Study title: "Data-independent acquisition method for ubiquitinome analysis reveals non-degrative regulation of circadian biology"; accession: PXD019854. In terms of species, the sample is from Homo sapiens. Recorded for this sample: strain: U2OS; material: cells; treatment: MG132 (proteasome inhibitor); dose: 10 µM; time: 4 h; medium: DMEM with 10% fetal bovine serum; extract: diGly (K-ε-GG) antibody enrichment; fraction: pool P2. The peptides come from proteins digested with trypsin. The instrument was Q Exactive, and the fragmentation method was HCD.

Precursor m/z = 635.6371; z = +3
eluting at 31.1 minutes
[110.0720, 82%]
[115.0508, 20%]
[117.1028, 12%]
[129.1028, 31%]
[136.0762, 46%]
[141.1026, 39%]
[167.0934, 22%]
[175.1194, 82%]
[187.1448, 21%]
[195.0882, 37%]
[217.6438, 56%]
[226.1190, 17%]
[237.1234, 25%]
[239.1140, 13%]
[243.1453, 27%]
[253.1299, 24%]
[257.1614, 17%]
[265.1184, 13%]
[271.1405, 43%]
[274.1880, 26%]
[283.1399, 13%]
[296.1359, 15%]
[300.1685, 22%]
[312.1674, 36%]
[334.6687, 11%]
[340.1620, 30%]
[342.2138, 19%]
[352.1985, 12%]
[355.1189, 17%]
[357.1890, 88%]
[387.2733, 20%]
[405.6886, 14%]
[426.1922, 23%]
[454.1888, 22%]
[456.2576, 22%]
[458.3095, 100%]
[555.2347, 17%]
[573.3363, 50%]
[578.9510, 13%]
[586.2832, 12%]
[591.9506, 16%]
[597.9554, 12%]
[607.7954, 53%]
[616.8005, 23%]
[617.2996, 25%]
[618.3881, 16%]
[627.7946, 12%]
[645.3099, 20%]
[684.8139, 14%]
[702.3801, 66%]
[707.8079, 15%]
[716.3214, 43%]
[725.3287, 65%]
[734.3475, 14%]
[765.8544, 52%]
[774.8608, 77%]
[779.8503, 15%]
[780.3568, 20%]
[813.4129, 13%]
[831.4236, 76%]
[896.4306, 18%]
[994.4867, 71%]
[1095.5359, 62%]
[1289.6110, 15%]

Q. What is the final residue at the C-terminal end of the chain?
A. Arginine (R)

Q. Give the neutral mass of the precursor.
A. The calculation (m/z − 1.00728) × 3 returns 1903.889 Da.

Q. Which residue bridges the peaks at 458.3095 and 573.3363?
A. The gap amounts to 115.0268; the matching residue is aspartate (D) at residue mass 115.0269.

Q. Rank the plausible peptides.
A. {"NK[GG]VC[Carbamidomethyl]GHTYEEDAIVR": "99%"}

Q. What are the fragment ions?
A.
immonium H: 110.0720
immonium Y: 136.0762
int(GH-CO): 167.0934
y1: 175.1194
int(GH): 195.0882
int(TY-CO): 237.1234
int(HT): 239.1140
y2-NH3: 257.1614
int(TY): 265.1184
y2: 274.1880
int(GHT): 296.1359
b2-NH3: 340.1620
int(K[GG]V): 342.2138
int(C[Carbamidomethyl]GH): 355.1189
b2: 357.1890
y3: 387.2733
b6(2+): 405.6886
int(VC[Carbamidomethyl]GH): 454.1888
b3: 456.2576
y4: 458.3095
y5: 573.3363
y10-H2O(2+): 607.7954
y10(2+): 616.8005
y10(2+)+i: 617.2996
y11(2+): 645.3099
y6: 702.3801
y12-H2O(2+): 716.3214
y12(2+): 725.3287
y13-H2O(2+): 765.8544
y13(2+): 774.8608
y7-H2O: 813.4129
y7: 831.4236
y8: 994.4867
y9: 1095.5359
y11: 1289.6110

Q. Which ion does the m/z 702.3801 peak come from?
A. The peak at m/z 702.3801 belongs to y6, i.e. the last 6 residues (EDAIVR), charge 1+.

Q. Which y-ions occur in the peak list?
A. y1, y2, y3, y4, y5, y6, y7, y8, y9, y10, y11, y12 and y13.

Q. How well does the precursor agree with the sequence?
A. theoretical_mz=635.6355; error=+2.5 ppm.

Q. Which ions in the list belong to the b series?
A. b2, b3 and b6.